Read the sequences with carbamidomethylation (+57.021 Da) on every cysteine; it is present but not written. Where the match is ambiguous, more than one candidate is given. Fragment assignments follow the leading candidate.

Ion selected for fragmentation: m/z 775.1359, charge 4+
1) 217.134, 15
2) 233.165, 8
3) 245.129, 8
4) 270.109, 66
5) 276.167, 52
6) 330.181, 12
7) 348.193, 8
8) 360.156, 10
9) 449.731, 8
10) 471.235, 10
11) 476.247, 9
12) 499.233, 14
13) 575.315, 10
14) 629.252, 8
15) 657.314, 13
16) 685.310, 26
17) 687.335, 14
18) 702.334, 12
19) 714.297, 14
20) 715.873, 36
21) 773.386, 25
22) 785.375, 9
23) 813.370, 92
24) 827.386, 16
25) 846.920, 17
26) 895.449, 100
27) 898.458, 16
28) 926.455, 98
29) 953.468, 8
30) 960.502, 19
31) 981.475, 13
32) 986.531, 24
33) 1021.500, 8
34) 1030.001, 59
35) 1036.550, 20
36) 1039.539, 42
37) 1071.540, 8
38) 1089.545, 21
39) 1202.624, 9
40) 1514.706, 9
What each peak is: 276.167: y2; 476.247: y4; 575.315: y5; 986.531: y9; 715.873: y13(2+); 773.386: y14(2+); 846.920: y15(2+); 895.449: y16(2+); 981.475: y18(2+); 1030.001: y19(2+); 499.233: b4; 685.310: b5; 813.370: b6; 926.455: b7; 1039.539: b8; 471.235: a4; 657.314: a5; 785.375: a6; 898.458: a7; 217.134: internal PF-28; 245.129: internal PF; 270.109: internal PGD; 360.156: internal DPF
Peptide call: VFDHWQILPGDPFDNSSRPSQVVAETR
Confidence: 99%
Mods: none
Formula: C138H205N39O43
Theoretical neutral mass: 3096.5053 Da
Error: +3.0 ppm
Intensity explained: 79%
Taxon: Homo sapiens
Measured neutral mass: 3096.514 Da
Residues the ladder does not order: V1-H4, G10-D11, N15-R18, P19-V22, A24-E25, T26-R27

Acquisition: The origin of the sample is Homo sapiens. Sample details: material: colon mucosa biopsy (sigmoid); clinical group: ulcerative colitis (non-inflamed tissue); method: nanoLC C18, Q Exactive Plus, positive DDA, label-free. Method used for fragmentation: HCD.